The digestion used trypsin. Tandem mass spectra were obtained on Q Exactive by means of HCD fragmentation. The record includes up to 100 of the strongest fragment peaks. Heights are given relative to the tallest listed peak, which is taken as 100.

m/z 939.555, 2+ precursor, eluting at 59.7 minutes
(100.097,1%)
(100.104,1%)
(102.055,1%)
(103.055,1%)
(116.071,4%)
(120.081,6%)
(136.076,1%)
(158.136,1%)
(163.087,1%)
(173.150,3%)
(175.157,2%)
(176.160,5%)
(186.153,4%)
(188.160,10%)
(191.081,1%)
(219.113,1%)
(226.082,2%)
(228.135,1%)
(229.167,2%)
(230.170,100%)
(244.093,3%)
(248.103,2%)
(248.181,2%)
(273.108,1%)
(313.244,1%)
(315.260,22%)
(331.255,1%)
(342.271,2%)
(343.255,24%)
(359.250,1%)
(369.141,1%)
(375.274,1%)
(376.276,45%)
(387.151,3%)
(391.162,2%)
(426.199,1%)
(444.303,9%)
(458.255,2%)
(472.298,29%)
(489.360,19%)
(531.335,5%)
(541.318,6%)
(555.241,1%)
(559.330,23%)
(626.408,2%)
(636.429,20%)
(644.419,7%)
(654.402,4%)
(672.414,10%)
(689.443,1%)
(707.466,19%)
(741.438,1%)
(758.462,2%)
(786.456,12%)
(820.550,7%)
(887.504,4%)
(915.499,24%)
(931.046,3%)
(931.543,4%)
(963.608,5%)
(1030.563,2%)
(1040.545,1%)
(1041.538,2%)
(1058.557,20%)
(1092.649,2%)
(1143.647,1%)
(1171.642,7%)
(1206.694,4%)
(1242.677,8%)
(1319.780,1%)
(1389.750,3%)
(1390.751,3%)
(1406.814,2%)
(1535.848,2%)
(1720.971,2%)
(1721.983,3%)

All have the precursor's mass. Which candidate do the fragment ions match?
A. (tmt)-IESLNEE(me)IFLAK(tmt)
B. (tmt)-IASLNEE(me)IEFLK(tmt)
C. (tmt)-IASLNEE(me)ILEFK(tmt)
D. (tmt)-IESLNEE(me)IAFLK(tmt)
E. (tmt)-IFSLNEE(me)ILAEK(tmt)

Best fit: D
Matched b and y ions stand at 17 for A, 7 for B, 3 for C, 21 for D and 4 for E.

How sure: fairly confident
Marked peaks:
* 102.06 = imm E
* 120.08 = imm F
* 219.11 = AF internal
* 226.08 = NE-H2O internal
* 228.14 = LN internal
* 230.17 = tag ion
* 244.09 = NE internal
* 273.11 = EE(me) internal
* 315.26 = a1
* 343.26 = b1
* 359.25 = y1-NH3
* 369.14 = NEE(me)-H2O internal
* 376.28 = y1
* 387.15 = NEE(me) internal
* 444.30 = a2
* 472.30 = b2
* 489.36 = y2
* 531.34 = a3
* 541.32 = b3-H2O
* 559.33 = b3
* 636.43 = y3
* 644.42 = a4
* 654.40 = b4-H2O
* 672.41 = b4
* 707.47 = y4
* 758.46 = a5
* 786.46 = b5
* 820.55 = y5
* 887.50 = a6
* 915.50 = b6
* 931.05 = prec-NH3²⁺
* 931.54 = prec-NH3²⁺ isotope
* 963.61 = y6
* 1030.56 = a7
* 1040.55 = b7-H2O
* 1041.54 = b7-NH3
* 1058.56 = b7
* 1092.65 = y7
* 1143.65 = a8
* 1171.64 = b8
* 1206.69 = y8
* 1242.68 = b9
* 1319.78 = y9
* 1389.75 = b10
* 1390.75 = b10 isotope
* 1406.81 = y10
* 1535.85 = y11